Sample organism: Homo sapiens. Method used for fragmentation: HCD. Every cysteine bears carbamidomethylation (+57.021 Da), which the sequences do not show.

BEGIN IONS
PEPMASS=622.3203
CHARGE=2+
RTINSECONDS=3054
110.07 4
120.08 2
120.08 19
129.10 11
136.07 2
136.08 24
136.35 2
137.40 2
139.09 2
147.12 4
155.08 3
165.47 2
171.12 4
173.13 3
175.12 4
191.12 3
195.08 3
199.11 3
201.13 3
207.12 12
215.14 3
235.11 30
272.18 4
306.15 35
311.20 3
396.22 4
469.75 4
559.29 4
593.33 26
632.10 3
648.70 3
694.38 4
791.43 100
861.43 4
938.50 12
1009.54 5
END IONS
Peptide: YAAFPTPSHPR
Conf.: 99%
Modified residues: none
Explained intensity: 83%
Organism: Homo sapiens
Fragment annotation:
mz,ion
791.43,y7
306.15,b3
235.11,b2
593.33,y5
136.08,immonium Y
120.08,immonium F
207.12,a2
938.50,y8
1009.54,y9
175.12,y1
171.12,PT-CO internal
694.38,y6
469.75,y8++
110.07,immonium H
272.18,y2
396.22,y7++
199.11,PT internal